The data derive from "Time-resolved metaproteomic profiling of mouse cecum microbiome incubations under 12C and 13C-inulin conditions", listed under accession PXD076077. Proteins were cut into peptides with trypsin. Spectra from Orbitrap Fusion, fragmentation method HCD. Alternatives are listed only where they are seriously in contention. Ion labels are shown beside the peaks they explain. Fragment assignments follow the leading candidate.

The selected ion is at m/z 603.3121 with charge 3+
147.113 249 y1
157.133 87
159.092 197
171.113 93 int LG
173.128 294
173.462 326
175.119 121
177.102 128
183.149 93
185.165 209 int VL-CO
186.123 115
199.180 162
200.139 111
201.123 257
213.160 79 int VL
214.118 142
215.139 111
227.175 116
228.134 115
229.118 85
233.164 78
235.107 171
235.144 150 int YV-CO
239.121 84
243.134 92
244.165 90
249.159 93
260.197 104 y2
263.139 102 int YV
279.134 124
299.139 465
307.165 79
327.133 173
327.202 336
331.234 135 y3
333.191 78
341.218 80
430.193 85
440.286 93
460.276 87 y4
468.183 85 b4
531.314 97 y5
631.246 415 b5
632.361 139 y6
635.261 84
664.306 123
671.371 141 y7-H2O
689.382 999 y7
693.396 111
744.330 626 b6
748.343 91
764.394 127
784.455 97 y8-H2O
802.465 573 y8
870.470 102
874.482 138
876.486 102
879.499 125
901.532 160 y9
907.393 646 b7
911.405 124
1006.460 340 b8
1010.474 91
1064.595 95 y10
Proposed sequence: SHENYLYVLGTAEALK [0.99]
PTMs: none
Precursor mass error: -0.4 ppm
Bonds covered: 12 of 15